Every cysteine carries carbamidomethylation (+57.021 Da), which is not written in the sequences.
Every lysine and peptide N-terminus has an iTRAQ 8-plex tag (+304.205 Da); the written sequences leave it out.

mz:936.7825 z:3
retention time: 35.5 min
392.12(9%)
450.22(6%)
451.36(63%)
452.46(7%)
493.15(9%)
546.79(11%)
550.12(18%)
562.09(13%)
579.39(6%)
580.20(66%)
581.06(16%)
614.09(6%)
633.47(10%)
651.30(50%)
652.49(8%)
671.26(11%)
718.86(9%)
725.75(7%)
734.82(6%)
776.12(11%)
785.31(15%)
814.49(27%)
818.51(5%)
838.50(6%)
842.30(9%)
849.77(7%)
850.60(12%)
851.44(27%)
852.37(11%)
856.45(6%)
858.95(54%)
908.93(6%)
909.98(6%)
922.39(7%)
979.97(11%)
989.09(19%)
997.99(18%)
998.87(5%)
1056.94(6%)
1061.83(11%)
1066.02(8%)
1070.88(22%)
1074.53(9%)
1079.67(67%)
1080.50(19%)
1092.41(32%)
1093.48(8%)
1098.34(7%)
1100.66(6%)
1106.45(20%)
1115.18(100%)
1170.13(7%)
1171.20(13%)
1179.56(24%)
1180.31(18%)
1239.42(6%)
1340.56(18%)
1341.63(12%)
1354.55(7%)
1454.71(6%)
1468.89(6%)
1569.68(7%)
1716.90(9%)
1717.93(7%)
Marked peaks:
b_1+ 392.12
y_1+ 451.36
y_1+ isotope 452.46
b_2+ 493.15
y_6++ 546.79
b_3+ 550.12
y_2+ 580.20
y_2+ isotope 581.06
b_9++ 614.09
y_3+ 651.30
y_3+ isotope 652.49
b_10++ 671.26
b_11-H2O++ 718.86
y_9-H2O++ 725.75
y_9++ 734.82
b_12++ 785.31
y_4+ 814.49
b_13-H2O++ 849.77
b_6+ 851.44
b_6+ isotope 852.37
b_13++ 858.95
b_15-H2O++ 989.09
b_15++ 997.99
y_6-H2O+ 1074.53
b_16++ 1079.67
y_6+ 1092.41
y_6+ isotope 1093.48
b_8+ 1098.34
b_17++ 1115.18
b_18++ 1179.56
y_7+ 1239.42
b_10+ 1340.56
b_10+ isotope 1341.63
y_8+ 1354.55
b_11+ 1454.71
b_12+ 1569.68
b_13+ 1716.90
b_13+ isotope 1717.93
First choice: STGPGFSCEINDFYDYAEK
Conf.: 99%
Modifications: only the fixed ones
Backbone bonds with an ion: 14 of 18
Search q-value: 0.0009
Neutral mass: 2807.326 Da

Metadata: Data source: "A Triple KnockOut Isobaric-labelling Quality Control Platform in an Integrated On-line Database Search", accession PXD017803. The specimen is from Saccharomyces cerevisiae. Enzyme used for proteolysis: trypsin. For these spectra the fragmentation method was CID. Fragment tolerance: 0.5 m/z.